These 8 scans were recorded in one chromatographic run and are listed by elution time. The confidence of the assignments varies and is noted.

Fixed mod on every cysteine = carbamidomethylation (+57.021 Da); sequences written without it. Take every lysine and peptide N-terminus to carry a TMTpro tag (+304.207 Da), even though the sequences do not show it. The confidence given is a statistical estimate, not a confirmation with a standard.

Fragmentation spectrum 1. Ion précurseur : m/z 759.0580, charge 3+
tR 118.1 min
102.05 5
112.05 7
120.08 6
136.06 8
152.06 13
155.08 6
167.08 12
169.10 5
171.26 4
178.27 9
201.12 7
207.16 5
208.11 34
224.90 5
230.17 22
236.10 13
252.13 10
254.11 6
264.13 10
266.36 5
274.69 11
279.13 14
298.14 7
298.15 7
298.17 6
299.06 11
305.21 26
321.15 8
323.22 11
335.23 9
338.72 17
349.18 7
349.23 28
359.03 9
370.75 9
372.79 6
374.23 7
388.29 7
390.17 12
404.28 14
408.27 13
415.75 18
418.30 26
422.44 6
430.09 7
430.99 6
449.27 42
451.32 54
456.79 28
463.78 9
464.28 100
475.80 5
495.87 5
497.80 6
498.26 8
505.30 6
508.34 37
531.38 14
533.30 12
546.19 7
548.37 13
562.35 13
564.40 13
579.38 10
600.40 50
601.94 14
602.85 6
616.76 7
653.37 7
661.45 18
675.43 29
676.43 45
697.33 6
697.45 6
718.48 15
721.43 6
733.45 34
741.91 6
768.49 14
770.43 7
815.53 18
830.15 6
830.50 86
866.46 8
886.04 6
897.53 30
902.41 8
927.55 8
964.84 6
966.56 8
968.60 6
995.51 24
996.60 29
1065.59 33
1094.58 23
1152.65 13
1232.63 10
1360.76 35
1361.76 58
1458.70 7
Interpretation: LLS[Phospho]PAEVSS[Phospho]PPGPAGK (confidence 80%); or LLS[Phospho]PAEVS[Phospho]SPPGPAGK (confidence 15%)
Positional isomers that this scan does not fully resolve.
Neutral mass: 2274.152 Da
Labelled peaks for the leading candidate:
464.28  y7++
830.50  y6+
451.32  y1+
600.40  b3-H3PO4+
676.43  y4+
508.34  y2+
733.45  y5+
897.53  b6-H3PO4+
996.60  b7-H3PO4+
305.21  tag ion
418.30  b1+
995.51  b6+
1094.58  b7+
415.75  y6++
338.72  y4++
531.38  b2+
768.49  b5-H3PO4+
562.35  y3-NH3+
579.38  y3+
252.13  int. PPG
927.55  y7+
866.46  b5+
349.18  int. PPGP
298.14  int. PAE
155.08  int. PG
697.45  b4-H3PO4+
102.05  immonium E
169.10  int. PA

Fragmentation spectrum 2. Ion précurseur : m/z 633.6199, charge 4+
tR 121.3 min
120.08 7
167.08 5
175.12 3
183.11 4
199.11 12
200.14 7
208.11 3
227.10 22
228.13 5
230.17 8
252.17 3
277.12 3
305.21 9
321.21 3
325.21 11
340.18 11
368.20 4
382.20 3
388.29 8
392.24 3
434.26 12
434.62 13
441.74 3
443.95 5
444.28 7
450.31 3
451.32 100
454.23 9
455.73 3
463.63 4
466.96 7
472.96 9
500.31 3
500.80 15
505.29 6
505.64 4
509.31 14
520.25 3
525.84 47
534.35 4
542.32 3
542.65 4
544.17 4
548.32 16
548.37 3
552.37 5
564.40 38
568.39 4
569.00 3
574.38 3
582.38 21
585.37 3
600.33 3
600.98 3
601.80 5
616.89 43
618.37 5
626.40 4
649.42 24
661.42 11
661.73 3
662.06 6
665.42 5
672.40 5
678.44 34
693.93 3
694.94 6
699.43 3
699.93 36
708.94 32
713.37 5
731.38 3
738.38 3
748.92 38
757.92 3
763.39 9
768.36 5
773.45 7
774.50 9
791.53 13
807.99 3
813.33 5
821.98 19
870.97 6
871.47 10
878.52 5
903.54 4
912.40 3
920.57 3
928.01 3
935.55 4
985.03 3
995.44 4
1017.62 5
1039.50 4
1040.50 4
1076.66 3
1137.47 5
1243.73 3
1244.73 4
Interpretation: EALKIS[Phospho]PSPELNLK (confidence 99%)
Molecular formula: C93[13C]21H195N20[15N]6O34P
Calculated monoisotopic mass: 2530.4593 Da
Intensity explained: 62%
Backbone bonds with an ion: 11 of 13
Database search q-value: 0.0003
Neutral mass: 2530.450 Da
Labelled peaks:
451.32  y1+
525.84  b4++
616.89  b6-H3PO4++
748.92  b8-H2O++
564.40  y2+
678.44  y3+
708.94  b8-H3PO4++
227.10  int. PE
582.38  b5++
821.98  b10-H3PO4++
500.80  y6-NH3++
509.31  y6++
791.53  y4+
434.26  b1+
199.11  int. PE-CO
340.18  int. PEL
661.42  y3-NH3+
871.47  b10++ M+1
454.23  int. PELN
774.50  y4-NH3+
305.21  tag ion
200.14  int. LN-CO
870.97  b10++
505.29  b2+
618.37  b3+
228.13  int. LN
1017.62  y6+
878.52  b11-H3PO4++
665.42  b7-H3PO4++
903.54  y5-NH3+
935.55  b12-H3PO4++
920.57  y5+
757.92  b8++
500.31  y6-H2O++

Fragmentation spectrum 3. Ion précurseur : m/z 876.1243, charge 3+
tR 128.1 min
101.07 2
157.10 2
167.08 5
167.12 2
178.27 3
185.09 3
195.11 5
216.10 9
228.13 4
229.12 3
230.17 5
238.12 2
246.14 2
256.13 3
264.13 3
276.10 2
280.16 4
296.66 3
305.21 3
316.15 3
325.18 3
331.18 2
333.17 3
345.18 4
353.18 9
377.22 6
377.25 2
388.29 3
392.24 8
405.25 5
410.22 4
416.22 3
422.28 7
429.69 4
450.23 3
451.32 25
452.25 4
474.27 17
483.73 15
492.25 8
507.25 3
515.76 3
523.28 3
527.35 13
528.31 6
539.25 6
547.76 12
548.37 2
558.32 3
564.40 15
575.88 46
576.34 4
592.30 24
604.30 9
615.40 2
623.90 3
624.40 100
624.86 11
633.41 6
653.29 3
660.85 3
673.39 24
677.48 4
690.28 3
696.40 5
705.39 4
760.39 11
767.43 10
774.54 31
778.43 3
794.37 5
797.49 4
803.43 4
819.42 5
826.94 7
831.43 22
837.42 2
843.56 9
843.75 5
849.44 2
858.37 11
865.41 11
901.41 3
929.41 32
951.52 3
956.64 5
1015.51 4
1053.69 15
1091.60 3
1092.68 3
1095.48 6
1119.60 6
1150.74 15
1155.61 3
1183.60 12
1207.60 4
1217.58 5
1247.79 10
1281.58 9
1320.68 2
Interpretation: M[Oxidation]AS[Phospho]PAAPSPAPPPIS[Phospho]PIIK (confidence 99%)
Molecular formula: C101[13C]14H192N22[15N]4O36P2S
Calculated monoisotopic mass: 2625.3540 Da
Intensity explained: 67%
Backbone bonds with an ion: 12 of 18
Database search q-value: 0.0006
Neutral mass: 2625.351 Da
Labelled peaks:
624.40  y9-H3PO4++
575.88  y8-H3PO4++
929.41  b6+
774.54  y4+
451.32  y1+
673.39  y9++
592.30  b3-H3PO4+
831.43  b6-H3PO4+
564.40  y2+
1150.74  y8-H3PO4+
1053.69  y7-H3PO4+
527.35  y7-H3PO4++
1183.60  b10-H3PO4+
760.39  b5-H3PO4+
858.37  b5+
865.41  b6-CH4SO+
624.86  y8++
1247.79  y9-H3PO4+
353.18  int. APSP
1281.58  b10+
843.56  y5-H3PO4+
422.28  y5-H3PO4++
1095.48  b8-H2O+
794.37  b5-CH4SO+
195.11  int. PP
405.25  int. PPPI
1217.58  b10-CH4SO+
956.64  y6-H3PO4+
167.08  int. PS-H2O
576.34  y7++
677.48  y3+
1015.51  b8-H3PO4+
452.25  b1+
523.28  b2+
901.41  a6+
450.23  int. PSPAP
305.21  tag ion
185.09  int. PS
256.13  int. APS
690.28  b3+
238.12  int. APS-H2O
157.10  int. PS-CO
167.12  int. PP-CO

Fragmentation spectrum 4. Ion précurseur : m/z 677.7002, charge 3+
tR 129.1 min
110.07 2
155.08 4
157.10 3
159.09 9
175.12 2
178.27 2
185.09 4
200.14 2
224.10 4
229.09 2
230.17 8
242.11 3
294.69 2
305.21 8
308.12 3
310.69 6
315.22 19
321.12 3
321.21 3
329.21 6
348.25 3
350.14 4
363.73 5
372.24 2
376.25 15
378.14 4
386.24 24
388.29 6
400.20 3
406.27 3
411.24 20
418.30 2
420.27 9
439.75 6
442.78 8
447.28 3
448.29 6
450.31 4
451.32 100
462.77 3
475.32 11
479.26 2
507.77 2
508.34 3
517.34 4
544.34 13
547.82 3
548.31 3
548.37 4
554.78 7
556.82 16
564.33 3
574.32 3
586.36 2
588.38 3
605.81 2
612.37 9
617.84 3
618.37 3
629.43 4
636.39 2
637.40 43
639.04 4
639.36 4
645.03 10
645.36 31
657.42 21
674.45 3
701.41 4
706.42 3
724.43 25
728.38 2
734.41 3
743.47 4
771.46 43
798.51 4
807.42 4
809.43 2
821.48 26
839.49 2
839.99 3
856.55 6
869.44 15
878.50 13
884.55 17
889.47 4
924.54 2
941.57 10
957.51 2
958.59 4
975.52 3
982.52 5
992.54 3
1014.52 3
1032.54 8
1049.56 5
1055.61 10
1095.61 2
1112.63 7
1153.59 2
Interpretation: AVS[Phospho]LNLGNGPSWK (confidence 99%)
Molecular formula: C76[13C]14H146N19[15N]4O27P
Calculated monoisotopic mass: 2030.0847 Da
Intensity explained: 60%
Backbone bonds with an ion: 10 of 12
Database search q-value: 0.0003
Neutral mass: 2030.079 Da
Labelled peaks:
451.32  y1+
637.40  y2+
771.46  b5-H3PO4+
821.48  y4+
724.43  y3+
657.42  b4-H3PO4+
411.24  y4++
884.55  b6-H3PO4+
376.25  b1+
869.44  b5+
878.50  y5+
544.34  b3-H3PO4+
475.32  b2+
941.57  b7-H3PO4+
1055.61  b8-H3PO4+
159.09  immonium W
305.21  tag ion
1032.54  y7-NH3+
1112.63  b9-H3PO4+
310.69  y2-NH3++
439.75  y5++
982.52  b6+
1049.56  y7+
155.08  int. GP
185.09  int. PS
224.10  int. GPS-H2O
706.42  y3-H2O+
242.11  int. GPS
975.52  y6-NH3+
992.54  y6+
157.10  int. PS-CO
348.25  a1+
1153.59  b8+
229.09  int. GNG

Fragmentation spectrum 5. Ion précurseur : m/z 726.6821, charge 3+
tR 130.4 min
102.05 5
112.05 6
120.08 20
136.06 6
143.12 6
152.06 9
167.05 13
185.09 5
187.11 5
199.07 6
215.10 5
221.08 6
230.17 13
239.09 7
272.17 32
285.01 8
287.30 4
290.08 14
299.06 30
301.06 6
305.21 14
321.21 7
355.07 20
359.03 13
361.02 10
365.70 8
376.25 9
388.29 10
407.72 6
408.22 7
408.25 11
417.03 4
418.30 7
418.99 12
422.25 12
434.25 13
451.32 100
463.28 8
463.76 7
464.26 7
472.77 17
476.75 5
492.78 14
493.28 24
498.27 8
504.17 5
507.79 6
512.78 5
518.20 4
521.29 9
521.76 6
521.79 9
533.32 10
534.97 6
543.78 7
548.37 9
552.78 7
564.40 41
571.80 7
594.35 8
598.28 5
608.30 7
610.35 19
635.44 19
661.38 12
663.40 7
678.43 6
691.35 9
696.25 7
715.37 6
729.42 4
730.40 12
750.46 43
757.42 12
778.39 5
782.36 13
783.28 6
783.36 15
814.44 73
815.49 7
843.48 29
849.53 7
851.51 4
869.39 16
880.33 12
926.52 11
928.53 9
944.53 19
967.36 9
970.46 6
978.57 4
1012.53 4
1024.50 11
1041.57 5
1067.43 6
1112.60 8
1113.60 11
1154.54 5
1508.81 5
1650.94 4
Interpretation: ASFFGIGGAVSPSPCS[Phospho]PR (confidence 98%)
Molecular formula: C87[13C]7H146N23[15N]2O30PS
Calculated monoisotopic mass: 2177.0301 Da
Intensity explained: 23%
Backbone bonds with an ion: 12 of 17
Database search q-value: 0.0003
Neutral mass: 2177.024 Da
Labelled peaks:
814.44  b5+
272.17  y2+
120.08  immonium F
610.35  b3+
869.39  y8-H3PO4+
305.21  tag ion
782.36  y7-H3PO4+
880.33  y7+
757.42  b4+
967.36  y8+
376.25  b1+
463.28  b2+
1112.60  b9+
696.25  y5+
783.28  y6+
598.28  y5-H3PO4+
1041.57  b8+
729.42  a4+

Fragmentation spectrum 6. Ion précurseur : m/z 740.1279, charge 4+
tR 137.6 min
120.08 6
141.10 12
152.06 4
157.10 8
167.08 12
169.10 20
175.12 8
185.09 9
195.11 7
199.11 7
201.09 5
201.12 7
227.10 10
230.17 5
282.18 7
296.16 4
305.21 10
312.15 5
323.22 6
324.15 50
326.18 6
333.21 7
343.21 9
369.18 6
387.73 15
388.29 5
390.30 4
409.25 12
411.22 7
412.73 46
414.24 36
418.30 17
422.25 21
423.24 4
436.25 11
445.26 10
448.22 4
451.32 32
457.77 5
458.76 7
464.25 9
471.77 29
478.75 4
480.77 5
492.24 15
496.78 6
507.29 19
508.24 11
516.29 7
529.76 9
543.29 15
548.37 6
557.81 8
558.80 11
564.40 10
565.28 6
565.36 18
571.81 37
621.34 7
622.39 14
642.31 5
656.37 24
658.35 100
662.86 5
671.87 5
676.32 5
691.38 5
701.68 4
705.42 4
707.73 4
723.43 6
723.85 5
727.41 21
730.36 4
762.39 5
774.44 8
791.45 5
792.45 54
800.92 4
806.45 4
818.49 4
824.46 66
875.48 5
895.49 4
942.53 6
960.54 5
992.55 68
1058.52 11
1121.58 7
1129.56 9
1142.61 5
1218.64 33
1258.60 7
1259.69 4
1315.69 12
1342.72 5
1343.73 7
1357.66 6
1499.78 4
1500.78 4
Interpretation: LFGTS[Phospho]PAAEVTPSPPEPAPALEAPAR (confidence 98%)
Molecular formula: C124[13C]7H207N30[15N]2O43P
Calculated monoisotopic mass: 2956.4908 Da
Intensity explained: 67%
Backbone bonds with an ion: 21 of 25
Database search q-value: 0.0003
Neutral mass: 2956.482 Da
Labelled peaks:
658.35  y13++
992.55  y10+
824.46  y8+
792.45  b5-H3PO4+
324.15  int. PPE
412.73  y8++
414.24  y4+
1218.64  y12+
656.37  y6+
727.41  y7+
169.10  int. PA
565.36  b2+
418.30  b1+
543.29  y5+
492.24  int. PPEPA
622.39  b3+
1315.69  y13+
141.10  int. PA-CO
167.08  int. PS-H2O
1058.52  b7+
508.24  int. PSPPE
227.10  int. PE
305.21  tag ion
343.21  y3+
1129.56  b8+
185.09  int. PS
157.10  int. PS-CO
175.12  y1+
282.18  int. PAL
201.12  int. VT
1121.58  y11+
411.22  int. PALE
195.11  int. PP
199.11  int. TP
1258.60  b9+
496.78  y10++
326.18  y3-NH3+
120.08  immonium F
1357.66  b10+
369.18  int. PAAE
723.43  b4+
960.54  b7-H3PO4+
201.09  int. AE
800.92  y16++
1500.78  y15+ M+1
895.49  y9+
806.45  y8-H2O+
1499.78  y15+
1259.69  b10-H3PO4+
705.42  b4-H2O+
390.30  a1+

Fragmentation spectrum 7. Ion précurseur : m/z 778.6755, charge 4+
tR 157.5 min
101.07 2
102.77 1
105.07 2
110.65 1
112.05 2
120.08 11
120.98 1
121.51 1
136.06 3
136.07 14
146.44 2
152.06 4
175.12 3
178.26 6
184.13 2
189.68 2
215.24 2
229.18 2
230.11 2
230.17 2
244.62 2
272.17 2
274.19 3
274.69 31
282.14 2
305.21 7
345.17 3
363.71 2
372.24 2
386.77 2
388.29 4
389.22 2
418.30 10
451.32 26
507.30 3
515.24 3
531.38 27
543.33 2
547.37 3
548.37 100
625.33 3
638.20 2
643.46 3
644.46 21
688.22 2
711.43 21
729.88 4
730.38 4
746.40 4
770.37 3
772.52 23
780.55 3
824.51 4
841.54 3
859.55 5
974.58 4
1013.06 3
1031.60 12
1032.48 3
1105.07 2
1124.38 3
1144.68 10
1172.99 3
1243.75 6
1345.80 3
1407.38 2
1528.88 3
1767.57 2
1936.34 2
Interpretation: LIIQSN[Deamidated]GLVT[Phospho]TTPTSTQFLYPK (confidence 90%)
Molecular formula: C127[13C]14H230N27[15N]4O44P
Calculated monoisotopic mass: 3110.6802 Da
Intensity explained: 75%
Backbone bonds with an ion: 13 of 21
Neutral mass: 3110.673 Da
Labelled peaks:
548.37  y2+
274.69  y2++
531.38  b2+
451.32  y1+
772.52  b4+
711.43  y3+
644.46  b3+
136.07  immonium Y
1031.60  b7+
120.08  immonium F
1144.68  b8+
418.30  b1+
305.21  tag ion
1243.75  b9+
859.55  b5+
824.51  y4+
974.58  b6+
515.24  int. PTSTQ
1528.88  b12-H3PO4+
841.54  b5-H2O+
101.07  immonium Q
230.11  int. TQ
389.22  int. QFL

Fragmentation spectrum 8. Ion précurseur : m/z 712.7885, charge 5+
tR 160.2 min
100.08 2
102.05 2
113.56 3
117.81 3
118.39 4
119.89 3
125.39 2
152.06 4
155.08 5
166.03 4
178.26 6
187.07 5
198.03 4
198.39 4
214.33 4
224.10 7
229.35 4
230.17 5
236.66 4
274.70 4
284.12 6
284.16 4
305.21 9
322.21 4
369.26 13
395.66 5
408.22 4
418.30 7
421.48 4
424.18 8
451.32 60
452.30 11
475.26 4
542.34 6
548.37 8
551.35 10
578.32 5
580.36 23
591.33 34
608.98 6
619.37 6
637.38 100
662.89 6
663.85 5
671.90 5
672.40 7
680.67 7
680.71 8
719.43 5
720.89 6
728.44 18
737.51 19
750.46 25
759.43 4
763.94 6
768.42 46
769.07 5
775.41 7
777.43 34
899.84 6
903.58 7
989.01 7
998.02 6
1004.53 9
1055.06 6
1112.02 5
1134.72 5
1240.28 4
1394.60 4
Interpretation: KPS[Phospho]PTPGSLPGEGTLQSLTCLIGEK (confidence 85%)
Molecular formula: C135[13C]21H263N32[15N]6O50PS
Calculated monoisotopic mass: 3558.9190 Da
Intensity explained: 68%
Backbone bonds with an ion: 8 of 24
Neutral mass: 3558.906 Da
Labelled peaks:
637.38  y3+
451.32  y1+
768.42  b9-H2O++
591.33  b5-H2O++
777.43  b9++
750.46  y4+
580.36  y2+
737.51  b1+
728.44  b9-H3PO4++
369.26  b1++
452.30  b3-H3PO4++
551.35  b5-H3PO4++
305.21  tag ion
989.01  b14-H2O++
672.40  b8-H3PO4++ M+1
903.58  b3-H3PO4+
619.37  y3-H2O+
720.89  b8++
284.12  int. PGE
998.02  b14++
187.07  int. GE
155.08  int. PG
671.90  b8-H3PO4++
102.05  immonium E

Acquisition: Conditions of this sample: fraction: 1. Cleavage enzyme: trypsin. MS/MS fragmentation: HCD.